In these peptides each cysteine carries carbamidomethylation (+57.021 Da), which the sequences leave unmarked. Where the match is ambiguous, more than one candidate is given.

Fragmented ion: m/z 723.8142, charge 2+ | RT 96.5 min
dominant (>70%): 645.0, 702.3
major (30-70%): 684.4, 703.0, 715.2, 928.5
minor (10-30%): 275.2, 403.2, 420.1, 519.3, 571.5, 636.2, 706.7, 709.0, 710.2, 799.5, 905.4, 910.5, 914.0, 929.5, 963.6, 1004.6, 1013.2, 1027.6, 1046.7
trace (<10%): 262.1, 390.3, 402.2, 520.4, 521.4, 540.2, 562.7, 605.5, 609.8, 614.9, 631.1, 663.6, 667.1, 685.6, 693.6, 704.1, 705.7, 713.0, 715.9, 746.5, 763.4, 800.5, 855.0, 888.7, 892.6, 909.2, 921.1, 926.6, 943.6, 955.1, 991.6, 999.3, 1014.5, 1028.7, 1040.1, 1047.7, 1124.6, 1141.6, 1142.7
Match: [Carbamyl]-DFNVEDYMDKK
Chance of being right: 0.75
Could also be: -
Fragment ions: y2 = 275.2 | y3 = 390.3 | y4 = 521.4 | y5 = 684.4 | y6 = 799.5 | y7 = 928.5 | y8 = 1027.6 | y9 = 1141.6 | y9^2 = 571.5 | y10^2 = 645.0 | b4 = 519.3 | b6 = 763.4 | b7 = 926.6 | y7-18 = 910.5 | y9-17 = 1124.6 | b3-18 = 402.2 | b3-17 = 403.2 | precursor-18^2 = 715.2 | b4 iso1 = 520.4 | y6 iso1 = 800.5 | y7 iso1 = 929.5 | y8 iso1 = 1028.7 | y9 iso1 = 1142.7

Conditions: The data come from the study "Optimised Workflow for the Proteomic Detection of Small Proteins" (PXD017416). Sample organism: Bacillus subtilis subsp. subtilis str. 168. Recorded for this sample: strain: 168 trp+; material: cells; extract: Lys-C digest; method: LTQ Orbitrap Elite, CID. Precursor fragmentation: CID. MS2 resolution: low (0.5 m/z tolerance).